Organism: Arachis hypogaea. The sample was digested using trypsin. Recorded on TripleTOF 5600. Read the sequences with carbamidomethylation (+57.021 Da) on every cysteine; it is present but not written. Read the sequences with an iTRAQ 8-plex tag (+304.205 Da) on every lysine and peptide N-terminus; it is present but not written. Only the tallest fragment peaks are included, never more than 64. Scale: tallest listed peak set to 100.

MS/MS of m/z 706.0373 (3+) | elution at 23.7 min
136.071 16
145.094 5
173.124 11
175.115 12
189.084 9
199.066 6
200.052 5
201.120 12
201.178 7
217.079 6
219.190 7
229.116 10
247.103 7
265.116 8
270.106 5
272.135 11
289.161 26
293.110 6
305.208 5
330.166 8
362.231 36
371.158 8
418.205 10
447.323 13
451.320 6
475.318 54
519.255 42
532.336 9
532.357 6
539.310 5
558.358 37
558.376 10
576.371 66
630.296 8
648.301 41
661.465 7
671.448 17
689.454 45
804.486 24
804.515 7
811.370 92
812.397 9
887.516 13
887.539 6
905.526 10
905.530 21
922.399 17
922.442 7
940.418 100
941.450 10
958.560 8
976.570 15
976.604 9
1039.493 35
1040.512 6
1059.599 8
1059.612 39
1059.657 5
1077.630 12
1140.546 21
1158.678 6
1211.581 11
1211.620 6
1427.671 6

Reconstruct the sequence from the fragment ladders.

The precursor's neutral mass is 2115.090 Da, given m/z 706.0373 and charge 3+.

From the C-terminus, the y series, with water plus one proton (19.018) as its origin:
y2 289.161: +270.143 = a gap that could be N + R
y3 418.205: +129.044 = E
y4 519.255: +101.050 = T
y5 648.301: +129.046 = E
y6 811.370: +163.069 = Y
y7 940.418: +129.048 = E
y8 1039.493: +99.075 = V
y9 1140.546: +101.053 = T
y10 1211.581: +71.035 = A
Taking the last y ion from MH+ leaves 904.52 = a stretch of undetermined residues

b series from the N-terminal end, starting value H+ (1.007):
b1 362.231: +361.224 = G with the terminal +304.21
b2 475.318: +113.087 = L/I
b3 576.371: +101.053 = T
b4 689.454: +113.083 = L/I
b5 804.486: +115.032 = tentatively D
b6 905.526: +101.040 = T
b7 976.570: +71.044 = A
b8 1077.630: +101.060 = T

So far the sequence reads GLTL(115.032 Da)TATVEYETE(270.143 Da), with masses in place of the unread parts. Any L could be I.

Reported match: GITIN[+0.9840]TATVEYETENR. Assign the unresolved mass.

- N[+0.9840]: calculated 115.027, observed 115.032
- NR: calculated 270.144, observed 270.143
The peptide's calculated mass is 2115.064 Da.

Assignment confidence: near certain, 99%
Fragment matches:
| m/z | ion |
|---|---|
| 272.14 | y2-NH3 |
| 289.16 | y2 |
| 330.17 | internal-TIN[+0.9840] |
| 362.23 | b1 |
| 418.21 | y3 |
| 447.32 | a2 |
| 475.32 | b2 |
| 519.26 | y4 |
| 558.36 | b3-H2O |
| 576.37 | b3 |
| 630.30 | y5-H2O |
| 648.30 | y5 |
| 671.45 | b4-H2O |
| 689.45 | b4 |
| 804.49 | b5 |
| 811.37 | y6 |
| 812.40 | y14-H2O^2+ |
| 887.52 | b6-H2O |
| 905.53 | b6 |
| 922.40 | y7-H2O |
| 940.42 | y7 |
| 958.56 | b7-H2O |
| 976.57 | b7 |
| 1039.49 | y8 |
| 1059.60 | b8-H2O |
| 1077.63 | b8 |
| 1140.55 | y9 |
| 1158.68 | b9-H2O |
| 1211.58 | y10 |